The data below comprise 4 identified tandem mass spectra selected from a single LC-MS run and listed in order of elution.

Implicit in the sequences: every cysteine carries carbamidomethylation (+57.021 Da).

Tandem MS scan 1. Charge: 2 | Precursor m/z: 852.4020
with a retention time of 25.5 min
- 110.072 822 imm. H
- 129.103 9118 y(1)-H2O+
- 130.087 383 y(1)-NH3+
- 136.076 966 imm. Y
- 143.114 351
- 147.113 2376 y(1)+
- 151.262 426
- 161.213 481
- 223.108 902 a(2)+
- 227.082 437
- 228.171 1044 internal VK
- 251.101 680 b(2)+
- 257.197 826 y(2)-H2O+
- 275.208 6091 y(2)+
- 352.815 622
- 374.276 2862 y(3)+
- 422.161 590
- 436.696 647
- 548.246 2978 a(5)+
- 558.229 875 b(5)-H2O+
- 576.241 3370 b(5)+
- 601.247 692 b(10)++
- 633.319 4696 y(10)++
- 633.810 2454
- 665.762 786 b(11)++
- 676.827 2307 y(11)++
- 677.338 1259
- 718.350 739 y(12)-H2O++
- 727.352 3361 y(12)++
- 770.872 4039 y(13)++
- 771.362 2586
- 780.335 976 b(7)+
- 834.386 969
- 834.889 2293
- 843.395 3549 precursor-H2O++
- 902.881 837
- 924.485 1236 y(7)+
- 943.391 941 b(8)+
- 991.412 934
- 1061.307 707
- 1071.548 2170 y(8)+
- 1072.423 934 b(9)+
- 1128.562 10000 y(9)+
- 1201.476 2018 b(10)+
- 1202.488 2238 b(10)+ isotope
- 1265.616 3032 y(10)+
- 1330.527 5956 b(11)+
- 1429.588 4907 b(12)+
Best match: YSTSHGFYEEEVKK - near certain
Formula: C77H110N18O26 | Share of listed intensity explained: 85% | Protein: Ethylmalonyl-CoA decarboxylase (ECHDC1, Q9NTX5) | Location: 32-45 | Order taken from the database: none

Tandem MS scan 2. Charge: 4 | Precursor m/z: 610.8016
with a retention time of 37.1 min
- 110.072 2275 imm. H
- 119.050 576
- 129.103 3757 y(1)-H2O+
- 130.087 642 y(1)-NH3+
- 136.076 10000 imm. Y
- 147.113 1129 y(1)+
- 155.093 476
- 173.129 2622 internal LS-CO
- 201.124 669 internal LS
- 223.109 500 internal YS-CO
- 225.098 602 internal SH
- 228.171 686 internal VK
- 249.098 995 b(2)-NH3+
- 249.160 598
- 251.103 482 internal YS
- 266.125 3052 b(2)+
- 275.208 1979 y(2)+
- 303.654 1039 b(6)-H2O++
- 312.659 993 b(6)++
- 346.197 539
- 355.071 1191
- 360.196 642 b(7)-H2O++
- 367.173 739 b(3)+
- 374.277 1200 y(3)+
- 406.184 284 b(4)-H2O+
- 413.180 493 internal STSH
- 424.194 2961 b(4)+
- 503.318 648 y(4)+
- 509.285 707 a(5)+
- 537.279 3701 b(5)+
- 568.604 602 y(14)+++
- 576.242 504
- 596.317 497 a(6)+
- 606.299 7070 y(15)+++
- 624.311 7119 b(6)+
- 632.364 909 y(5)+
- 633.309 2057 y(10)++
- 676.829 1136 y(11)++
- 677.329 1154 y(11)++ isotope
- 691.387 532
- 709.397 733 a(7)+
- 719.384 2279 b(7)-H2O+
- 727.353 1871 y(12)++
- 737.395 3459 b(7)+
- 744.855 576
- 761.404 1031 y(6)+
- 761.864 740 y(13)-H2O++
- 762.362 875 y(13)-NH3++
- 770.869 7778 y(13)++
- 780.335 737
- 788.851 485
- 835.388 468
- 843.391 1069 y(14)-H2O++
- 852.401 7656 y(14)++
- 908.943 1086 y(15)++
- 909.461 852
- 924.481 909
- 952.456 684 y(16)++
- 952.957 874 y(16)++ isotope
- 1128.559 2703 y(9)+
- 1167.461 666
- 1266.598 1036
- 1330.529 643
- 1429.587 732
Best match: HQTGLSLYSTSHGFYEEEVKK - near certain
Formula: C109H162N28O36 | Share of listed intensity explained: 89% | Protein: Ethylmalonyl-CoA decarboxylase (ECHDC1, Q9NTX5) | Location: 25-45 | Order taken from the database: H1-Q2, G13-Y15

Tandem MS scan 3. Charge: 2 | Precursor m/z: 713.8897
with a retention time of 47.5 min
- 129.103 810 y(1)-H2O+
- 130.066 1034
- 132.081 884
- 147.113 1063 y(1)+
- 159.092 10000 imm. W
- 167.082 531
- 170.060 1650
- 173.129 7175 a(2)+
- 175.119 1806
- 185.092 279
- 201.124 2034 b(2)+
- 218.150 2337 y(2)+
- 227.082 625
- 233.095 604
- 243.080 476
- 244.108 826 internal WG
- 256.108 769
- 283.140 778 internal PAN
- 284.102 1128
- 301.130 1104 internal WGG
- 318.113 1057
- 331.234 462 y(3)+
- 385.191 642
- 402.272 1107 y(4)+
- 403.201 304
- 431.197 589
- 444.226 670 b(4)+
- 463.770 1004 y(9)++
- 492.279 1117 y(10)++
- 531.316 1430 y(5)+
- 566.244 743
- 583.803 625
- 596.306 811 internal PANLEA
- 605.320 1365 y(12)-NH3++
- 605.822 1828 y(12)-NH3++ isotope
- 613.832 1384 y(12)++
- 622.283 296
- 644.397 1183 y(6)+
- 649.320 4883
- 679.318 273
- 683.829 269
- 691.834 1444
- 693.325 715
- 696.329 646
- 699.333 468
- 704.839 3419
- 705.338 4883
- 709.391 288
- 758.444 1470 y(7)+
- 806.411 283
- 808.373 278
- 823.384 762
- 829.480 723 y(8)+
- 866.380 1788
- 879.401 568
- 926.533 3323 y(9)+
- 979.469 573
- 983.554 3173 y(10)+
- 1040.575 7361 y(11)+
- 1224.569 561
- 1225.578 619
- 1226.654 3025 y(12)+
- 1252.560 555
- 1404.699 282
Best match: TVWGGPANLEAIAK - near certain
Formula: C65H103N17O19 | Share of listed intensity explained: 60% | Protein: Ethylmalonyl-CoA decarboxylase (ECHDC1, Q9NTX5) | Location: 288-301 | Order taken from the database: T1-V2

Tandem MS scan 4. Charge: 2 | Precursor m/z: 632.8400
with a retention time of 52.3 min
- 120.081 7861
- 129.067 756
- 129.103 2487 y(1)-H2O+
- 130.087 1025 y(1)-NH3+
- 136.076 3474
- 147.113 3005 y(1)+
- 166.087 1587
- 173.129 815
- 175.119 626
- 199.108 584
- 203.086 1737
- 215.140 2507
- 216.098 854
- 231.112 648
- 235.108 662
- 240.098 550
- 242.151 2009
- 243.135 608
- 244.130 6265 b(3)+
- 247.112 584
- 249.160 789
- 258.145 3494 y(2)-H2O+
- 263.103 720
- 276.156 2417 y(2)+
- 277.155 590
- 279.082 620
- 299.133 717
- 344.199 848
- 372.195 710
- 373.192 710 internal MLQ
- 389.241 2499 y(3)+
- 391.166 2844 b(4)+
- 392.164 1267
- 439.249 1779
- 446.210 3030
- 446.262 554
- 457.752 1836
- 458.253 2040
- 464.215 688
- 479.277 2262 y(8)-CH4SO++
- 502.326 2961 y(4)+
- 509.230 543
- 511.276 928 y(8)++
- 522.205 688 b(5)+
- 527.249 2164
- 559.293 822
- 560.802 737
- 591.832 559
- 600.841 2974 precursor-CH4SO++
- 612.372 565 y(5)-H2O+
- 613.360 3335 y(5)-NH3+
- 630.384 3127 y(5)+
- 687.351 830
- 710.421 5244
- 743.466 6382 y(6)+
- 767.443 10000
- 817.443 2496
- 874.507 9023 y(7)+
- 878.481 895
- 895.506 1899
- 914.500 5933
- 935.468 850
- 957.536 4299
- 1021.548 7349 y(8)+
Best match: SGVM(ox)MLQLLEK - near certain
Formula: C54H97N13O17S2 | Share of listed intensity explained: 45% | Protein: Ethylmalonyl-CoA decarboxylase (ECHDC1, Q9NTX5) | Location: 79-89 | Order taken from the database: S1-V3

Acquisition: Species sampled: Homo sapiens. Fragment ions were generated by HCD.